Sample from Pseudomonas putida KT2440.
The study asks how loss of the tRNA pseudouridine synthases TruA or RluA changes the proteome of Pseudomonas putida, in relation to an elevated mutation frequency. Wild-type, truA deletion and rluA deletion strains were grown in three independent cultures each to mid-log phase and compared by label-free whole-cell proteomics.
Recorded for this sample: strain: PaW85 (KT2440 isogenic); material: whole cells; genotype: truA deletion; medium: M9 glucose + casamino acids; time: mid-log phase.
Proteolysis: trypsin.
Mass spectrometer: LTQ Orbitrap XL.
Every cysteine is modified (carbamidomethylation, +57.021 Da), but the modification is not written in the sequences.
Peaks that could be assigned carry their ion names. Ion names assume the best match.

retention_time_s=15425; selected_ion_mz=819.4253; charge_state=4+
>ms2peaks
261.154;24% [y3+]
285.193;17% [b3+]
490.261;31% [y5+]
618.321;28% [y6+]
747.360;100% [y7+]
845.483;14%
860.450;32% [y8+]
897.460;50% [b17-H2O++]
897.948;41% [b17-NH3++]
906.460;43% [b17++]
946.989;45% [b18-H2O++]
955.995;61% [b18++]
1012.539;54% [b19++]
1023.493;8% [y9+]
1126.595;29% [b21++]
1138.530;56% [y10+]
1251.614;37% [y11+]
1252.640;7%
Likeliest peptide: GKVPVLETEHGFLSETSVILDYIEQTQGGK (strong)
Molecular formula: C146H232N36O49; Calculated mass: 3273.6769 Da; Precursor error: -1.5 ppm; Explained intensity: 97%; Cleavages seen: 11 of 29; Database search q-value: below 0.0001; Protein's organism: Pseudomonas putida